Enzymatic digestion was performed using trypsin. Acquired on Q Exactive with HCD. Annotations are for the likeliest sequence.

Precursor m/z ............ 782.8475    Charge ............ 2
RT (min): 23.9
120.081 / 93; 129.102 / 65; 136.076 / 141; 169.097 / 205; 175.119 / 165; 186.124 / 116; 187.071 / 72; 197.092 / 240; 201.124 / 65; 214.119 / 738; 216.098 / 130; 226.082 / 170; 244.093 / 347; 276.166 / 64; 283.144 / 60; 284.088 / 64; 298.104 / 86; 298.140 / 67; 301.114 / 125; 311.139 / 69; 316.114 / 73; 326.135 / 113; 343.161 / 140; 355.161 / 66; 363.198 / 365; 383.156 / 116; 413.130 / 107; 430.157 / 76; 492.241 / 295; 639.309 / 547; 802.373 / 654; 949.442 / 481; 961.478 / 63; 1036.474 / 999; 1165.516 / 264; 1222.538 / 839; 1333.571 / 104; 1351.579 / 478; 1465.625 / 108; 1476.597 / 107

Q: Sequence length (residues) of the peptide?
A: Length: 13 residues.

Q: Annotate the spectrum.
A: 1036.474 y8, 1222.538 y10, 214.119 b2, 802.373 y6, 639.309 y5, 949.442 y7, 1351.579 y11, 363.198 y3, 244.093 NE internal, 492.241 y4, 1165.516 y9, 197.092 b2-NH3, 226.082 NE-H2O internal, 175.119 y1, 136.076 imm(Y), 343.161 b3, 216.098 NE-CO internal, 301.114 NEG internal, 383.156 b4-NH3, 186.124 a2, 326.135 b3-NH3, 1465.625 y12, 1333.571 y11-H2O, 120.081 imm(F), 298.104 EGE-H2O internal, 430.157 NEGE internal, 316.114 EGE internal, 187.071 EG internal, 311.139 FY internal, 276.166 y2, 283.144 FY-CO internal

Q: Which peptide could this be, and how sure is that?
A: VNEGESFYFESTR, 99%

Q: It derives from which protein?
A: Cupin 2 conserved barrel domain protein (Cthe_0751, A3DDF7, Acetivibrio thermocellus), residues 144 to 156.